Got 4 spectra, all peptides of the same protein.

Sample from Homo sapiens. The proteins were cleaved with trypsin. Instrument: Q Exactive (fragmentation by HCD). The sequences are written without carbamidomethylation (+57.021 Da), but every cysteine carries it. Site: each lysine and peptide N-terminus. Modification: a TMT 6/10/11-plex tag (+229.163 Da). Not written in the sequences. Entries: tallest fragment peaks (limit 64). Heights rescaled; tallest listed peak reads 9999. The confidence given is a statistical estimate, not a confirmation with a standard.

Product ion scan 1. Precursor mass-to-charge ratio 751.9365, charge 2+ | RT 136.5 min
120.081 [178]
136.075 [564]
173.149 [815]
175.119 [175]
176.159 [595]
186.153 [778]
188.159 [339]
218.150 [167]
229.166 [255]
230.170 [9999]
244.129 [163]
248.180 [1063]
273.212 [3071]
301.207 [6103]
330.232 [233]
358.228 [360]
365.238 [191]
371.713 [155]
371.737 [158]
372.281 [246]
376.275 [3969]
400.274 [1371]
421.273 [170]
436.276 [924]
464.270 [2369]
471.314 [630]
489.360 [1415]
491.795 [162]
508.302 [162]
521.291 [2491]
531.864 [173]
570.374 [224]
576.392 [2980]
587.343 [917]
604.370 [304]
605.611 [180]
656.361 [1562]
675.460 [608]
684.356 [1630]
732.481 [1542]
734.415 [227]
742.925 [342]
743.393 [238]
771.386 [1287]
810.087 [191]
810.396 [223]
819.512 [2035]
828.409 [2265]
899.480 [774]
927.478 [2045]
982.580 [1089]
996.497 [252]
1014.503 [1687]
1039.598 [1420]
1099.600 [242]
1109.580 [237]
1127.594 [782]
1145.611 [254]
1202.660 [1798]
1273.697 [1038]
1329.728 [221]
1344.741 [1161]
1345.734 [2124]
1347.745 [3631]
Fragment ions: y1+ (376.275) | y2+ (489.360) | y3+ (576.392) | y4+ (675.460) | y5+ (732.481) | y6+ (819.512) | y7+ (982.580) | y7++ (491.795) | y8+ (1039.598) | y9+ (1202.660) | b1+ (301.207) | b2+ (464.270) | b3+ (521.291) | b4+ (684.356) | b5+ (771.386) | b6+ (828.409) | b7+ (927.478) | b8+ (1014.503) | b9+ (1127.594) | y5-NH3++ (358.228) | b6-H2O+ (810.396) | b8-H2O+ (996.497) | b9-H2O+ (1109.580) | a1+ (273.212) | a2+ (436.276) | a4+ (656.361) | a5+ (743.393) | a7+ (899.480) | a9+ (1099.600) | p-H2O++ (742.925) | int. SGV (244.129) | imm Y (136.075) | tag ion (230.170)
Putative peptide: AYGYSGVSLK
Probability: 99%

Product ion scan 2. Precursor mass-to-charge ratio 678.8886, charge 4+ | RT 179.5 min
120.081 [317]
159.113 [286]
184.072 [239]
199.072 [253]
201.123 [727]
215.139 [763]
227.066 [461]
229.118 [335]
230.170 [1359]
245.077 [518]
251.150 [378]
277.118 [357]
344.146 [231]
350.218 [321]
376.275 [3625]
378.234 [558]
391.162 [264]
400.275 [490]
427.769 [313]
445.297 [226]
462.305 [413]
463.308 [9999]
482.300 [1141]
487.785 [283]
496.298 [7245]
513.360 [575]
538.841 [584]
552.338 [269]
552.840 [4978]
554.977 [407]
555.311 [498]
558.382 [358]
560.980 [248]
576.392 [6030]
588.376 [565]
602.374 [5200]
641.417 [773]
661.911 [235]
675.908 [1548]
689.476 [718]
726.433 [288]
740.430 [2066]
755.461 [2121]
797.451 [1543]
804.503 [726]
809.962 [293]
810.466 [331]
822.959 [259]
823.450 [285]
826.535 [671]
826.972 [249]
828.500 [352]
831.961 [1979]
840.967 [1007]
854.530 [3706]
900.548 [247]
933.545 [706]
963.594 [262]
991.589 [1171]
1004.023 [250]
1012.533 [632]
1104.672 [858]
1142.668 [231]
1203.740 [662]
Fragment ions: y1+ (376.275) | y2+ (463.308) | y3+ (576.392) | y4+ (689.476) | y5+ (804.503) | y6+ (933.545) | b2+ (400.275) | b3+ (513.360) | b4+ (641.417) | b5+ (755.461) | b6+ (854.530) | b7+ (991.589) | b7++ (496.298) | b8+ (1104.672) | b8++ (552.840) | b9+ (1203.740) | b9++ (602.374) | b10++ (675.908) | b11++ (740.430) | b12++ (797.451) | b13++ (840.967) | b16++ (1012.533) | y2-H2O+ (445.297) | y3-H2O+ (558.382) | b7-NH3++ (487.785) | b13-H2O++ (831.961) | b16-NH3++ (1004.023) | a6+ (826.535) | a7+ (963.594) | int. LS (201.123) | int. ED-H2O (227.066) | int. VE (229.118) | int. ED (245.077) | int. HL (251.150) | int. FE (277.118) | int. VED (344.146) | int. VHL (350.218) | int. FEN (391.162) | imm F (120.081) | tag ion (230.170)
Putative peptide: GLLQNVHLVFENSVEDILSK
Probability: 99%

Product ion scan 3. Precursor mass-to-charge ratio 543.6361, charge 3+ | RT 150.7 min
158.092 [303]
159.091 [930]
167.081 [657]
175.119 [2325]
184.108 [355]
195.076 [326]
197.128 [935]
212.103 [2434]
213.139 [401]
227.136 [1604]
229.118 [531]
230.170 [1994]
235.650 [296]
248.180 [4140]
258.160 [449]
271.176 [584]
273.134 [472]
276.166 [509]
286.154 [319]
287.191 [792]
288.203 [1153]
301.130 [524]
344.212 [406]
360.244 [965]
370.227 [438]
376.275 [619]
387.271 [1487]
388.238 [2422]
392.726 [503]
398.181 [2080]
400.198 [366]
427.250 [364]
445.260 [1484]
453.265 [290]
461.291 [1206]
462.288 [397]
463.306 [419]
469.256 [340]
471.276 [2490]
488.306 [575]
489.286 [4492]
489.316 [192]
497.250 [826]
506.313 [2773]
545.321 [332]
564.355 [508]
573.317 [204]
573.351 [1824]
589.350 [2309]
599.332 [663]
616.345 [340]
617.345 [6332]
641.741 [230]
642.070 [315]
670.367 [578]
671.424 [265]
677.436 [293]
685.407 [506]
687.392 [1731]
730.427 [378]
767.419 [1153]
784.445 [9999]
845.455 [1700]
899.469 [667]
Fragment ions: y1+ (175.119) | y2+ (288.203) | y3+ (387.271) | y4+ (573.351) | y5+ (687.392) | y6+ (784.445) | y6++ (392.726) | y7+ (899.469) | b1+ (287.191) | b2+ (388.238) | b3+ (489.286) | b4+ (617.345) | b5+ (730.427) | b6+ (845.455) | y1-NH3+ (158.092) | y2-NH3+ (271.176) | y5-NH3+ (670.367) | y6-NH3+ (767.419) | b2-H2O+ (370.227) | b3-H2O+ (471.276) | b4-H2O+ (599.332) | a2+ (360.244) | a3+ (461.291) | a4+ (589.350) | int. PN-CO (184.108) | int. PN (212.103) | int. ID (229.118) | int. WV-CO (258.160) | int. NW-CO (273.134) | int. WV (286.154) | int. NW (301.130) | int. PNW (398.181) | int. NWV (400.198) | int. PNWV (497.250) | imm W (159.091) | tag ion (230.170)
Putative peptide: GTTQIDPNWVIR
Probability: 99%

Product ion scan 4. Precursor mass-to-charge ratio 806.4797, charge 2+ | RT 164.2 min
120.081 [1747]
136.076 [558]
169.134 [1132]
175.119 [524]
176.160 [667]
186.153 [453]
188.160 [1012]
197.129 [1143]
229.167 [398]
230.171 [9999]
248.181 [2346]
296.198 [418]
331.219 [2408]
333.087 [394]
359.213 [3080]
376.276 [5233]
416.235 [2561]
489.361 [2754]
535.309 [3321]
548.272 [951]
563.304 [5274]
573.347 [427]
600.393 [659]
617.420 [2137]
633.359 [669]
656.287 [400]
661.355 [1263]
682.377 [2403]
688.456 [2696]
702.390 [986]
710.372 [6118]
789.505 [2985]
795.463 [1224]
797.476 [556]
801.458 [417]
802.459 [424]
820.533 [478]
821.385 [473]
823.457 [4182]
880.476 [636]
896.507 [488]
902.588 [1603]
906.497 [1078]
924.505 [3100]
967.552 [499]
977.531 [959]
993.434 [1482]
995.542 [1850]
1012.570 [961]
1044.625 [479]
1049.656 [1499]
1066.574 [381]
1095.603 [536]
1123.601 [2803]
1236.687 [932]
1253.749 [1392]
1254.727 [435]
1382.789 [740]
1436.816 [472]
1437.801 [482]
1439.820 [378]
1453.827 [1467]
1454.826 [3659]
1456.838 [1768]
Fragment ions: y1+ (376.276) | y2+ (489.361) | y3+ (617.420) | y4+ (688.456) | y5+ (789.505) | y6+ (902.588) | y7+ (1049.656) | y9+ (1253.749) | b1+ (359.213) | b2+ (416.235) | b3+ (563.304) | b4+ (710.372) | b5+ (823.457) | b6+ (924.505) | b7+ (995.542) | b8+ (1123.601) | b9+ (1236.687) | y3-NH3+ (600.393) | b6-H2O+ (906.497) | b7-H2O+ (977.531) | a1+ (331.219) | a3+ (535.309) | a4+ (682.377) | a5+ (795.463) | a6+ (896.507) | a7+ (967.552) | a8+ (1095.603) | p-H2O++ (797.476) | imm F (120.081) | tag ion (230.171)
Putative peptide: EGFFLTAQLK
Probability: 99%

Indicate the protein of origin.
Thrombospondin-2 (THBS2, P35442).

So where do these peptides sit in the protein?
EGFFLTAQLK (82-91), GLLQNVHLVFENSVEDILSK (204-223), GTTQIDPNWVIR (971-982), AYGYSGVSLK (1057-1066).

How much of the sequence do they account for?
4% coverage, from 52 of 1172 residues.